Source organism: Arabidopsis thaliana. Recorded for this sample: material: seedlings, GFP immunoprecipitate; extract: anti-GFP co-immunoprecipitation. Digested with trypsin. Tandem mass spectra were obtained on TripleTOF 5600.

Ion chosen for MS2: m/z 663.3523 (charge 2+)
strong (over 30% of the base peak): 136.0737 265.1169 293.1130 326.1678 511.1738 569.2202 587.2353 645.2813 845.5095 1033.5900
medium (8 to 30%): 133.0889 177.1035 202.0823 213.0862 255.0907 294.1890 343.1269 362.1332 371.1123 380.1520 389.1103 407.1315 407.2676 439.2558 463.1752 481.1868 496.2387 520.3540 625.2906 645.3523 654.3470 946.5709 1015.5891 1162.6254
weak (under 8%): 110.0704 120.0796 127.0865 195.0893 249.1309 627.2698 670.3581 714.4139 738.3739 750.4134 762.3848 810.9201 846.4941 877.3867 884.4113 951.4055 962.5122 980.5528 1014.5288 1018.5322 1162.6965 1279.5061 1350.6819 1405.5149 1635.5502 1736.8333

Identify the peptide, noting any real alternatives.
YESTPDIILFK [very high]

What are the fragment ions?
120.0796: immonium F, 136.0737: immonium Y, 213.0862: PD internal, 265.1169: a_2, 293.1130: b_2, 362.1332: b_3-18, 380.1520: b_3, 407.2676: y_3, 439.2558: PDII internal, 463.1752: b_4-18, 481.1868: b_4, 520.3540: y_4, 654.3470: parent-18^2+, 845.5095: y_7, 946.5709: y_8, 1014.5288: b_9-18, 1015.5891: y_9-18, 1033.5900: y_9, 1162.6254: y_10

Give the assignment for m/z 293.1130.
The signal at m/z 293.1130 corresponds to b_2, namely the first 2 residues (YE), charge 1+.

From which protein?
ZFYVE26-like TPR repeats domain-containing protein (C24_LOCUS8816, A0A5S9X165), residues 1790 to 1800 (other genes whose proteins hold it: 4).

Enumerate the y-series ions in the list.
y3, y4, y7, y8, y9 and y10.